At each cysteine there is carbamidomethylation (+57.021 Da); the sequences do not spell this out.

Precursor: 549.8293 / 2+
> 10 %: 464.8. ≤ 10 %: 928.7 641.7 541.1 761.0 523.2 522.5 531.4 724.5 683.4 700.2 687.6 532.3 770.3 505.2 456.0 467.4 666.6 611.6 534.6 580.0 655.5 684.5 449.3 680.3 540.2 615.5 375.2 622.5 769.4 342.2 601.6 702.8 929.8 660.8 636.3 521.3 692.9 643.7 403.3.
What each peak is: none made
Top candidate: unidentified

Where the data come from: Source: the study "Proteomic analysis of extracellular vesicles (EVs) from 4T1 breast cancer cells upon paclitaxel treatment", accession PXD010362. organism=Mus musculus. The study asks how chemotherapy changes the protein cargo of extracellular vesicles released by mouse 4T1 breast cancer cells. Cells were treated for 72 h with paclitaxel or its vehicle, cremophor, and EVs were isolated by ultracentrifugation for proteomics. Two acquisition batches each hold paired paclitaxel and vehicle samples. The sample: strain: 4T1; material: extracellular vesicles; treatment: paclitaxel; time: 72 h; medium: EV-depleted medium with 5% FBS. Measured on LTQ Orbitrap Elite. The fragment scans are low resolution (about ±0.5 m/z).